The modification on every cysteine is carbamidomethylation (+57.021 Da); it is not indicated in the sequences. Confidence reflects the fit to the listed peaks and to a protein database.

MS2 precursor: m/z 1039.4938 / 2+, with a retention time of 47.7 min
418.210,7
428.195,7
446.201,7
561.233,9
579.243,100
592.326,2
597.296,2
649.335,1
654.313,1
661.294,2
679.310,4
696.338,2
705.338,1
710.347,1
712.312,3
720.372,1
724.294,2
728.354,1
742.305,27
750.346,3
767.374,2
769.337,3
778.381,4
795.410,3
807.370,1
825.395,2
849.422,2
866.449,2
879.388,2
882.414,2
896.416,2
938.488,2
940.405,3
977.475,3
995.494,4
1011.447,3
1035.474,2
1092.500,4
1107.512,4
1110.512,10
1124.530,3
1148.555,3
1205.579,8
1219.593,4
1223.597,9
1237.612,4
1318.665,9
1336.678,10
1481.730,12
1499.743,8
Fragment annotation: {"579.243": "y6", "742.305": "y7", "1481.730": "b15-H2O", "1336.678": "b14", "1110.512": "b12", "1223.597": "b13", "1318.665": "b14-H2O", "561.233": "y6-H2O", "1205.579": "b13-H2O", "1499.743": "b15", "995.494": "b11", "1092.500": "b12-H2O", "778.381": "b9-NH3", "977.475": "b11-H2O", "795.410": "b9", "849.422": "b10-NH3", "724.294": "y7-H2O", "866.449": "b10", "649.335": "b8-NH3"}
Assignment: VAGNGPLGEAEDLLYPGGSFD (prob. 0.90)
Mass error: +4.3 ppm; Explained intensity: 72%; Backbone bonds with an ion: 7 of 20; Precursor neutral mass: 2076.973 Da; Cleavage: one end was not made by the enzyme

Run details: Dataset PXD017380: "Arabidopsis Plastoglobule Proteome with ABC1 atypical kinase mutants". Biological source: Arabidopsis thaliana. The sample: strain: Col-0; time: 2.5 weeks growth; medium: soil, 16 hour photoperiod. The digestion used trypsin. These spectra were measured on Q Exactive.